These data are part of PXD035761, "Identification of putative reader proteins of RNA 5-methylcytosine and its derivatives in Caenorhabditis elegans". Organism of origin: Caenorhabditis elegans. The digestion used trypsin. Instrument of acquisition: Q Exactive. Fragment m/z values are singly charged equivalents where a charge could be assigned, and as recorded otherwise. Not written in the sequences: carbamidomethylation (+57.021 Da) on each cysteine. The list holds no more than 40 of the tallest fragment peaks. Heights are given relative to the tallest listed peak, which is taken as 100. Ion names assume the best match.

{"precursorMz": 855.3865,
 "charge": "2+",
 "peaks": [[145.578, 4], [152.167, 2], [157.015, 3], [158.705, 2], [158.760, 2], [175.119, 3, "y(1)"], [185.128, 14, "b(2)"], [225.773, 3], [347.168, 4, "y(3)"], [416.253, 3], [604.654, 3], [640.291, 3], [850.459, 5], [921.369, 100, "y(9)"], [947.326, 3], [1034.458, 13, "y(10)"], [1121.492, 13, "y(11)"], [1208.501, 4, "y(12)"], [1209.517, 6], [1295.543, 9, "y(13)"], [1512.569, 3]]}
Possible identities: {"IAETSSSLPSSGMDGDR": "firm"}
Modified residues: none
Monoisotopic mass: 1708.7574 Da
Precursor error: +0.6 ppm
Intensity explained: 79%
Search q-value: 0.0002
Protein: K Homology domain-containing protein (imph-1, K8FE02)
Species: Caenorhabditis elegans
Order not shown by the fragments: I1-A2, E3-T4, P9-D14, G15-D16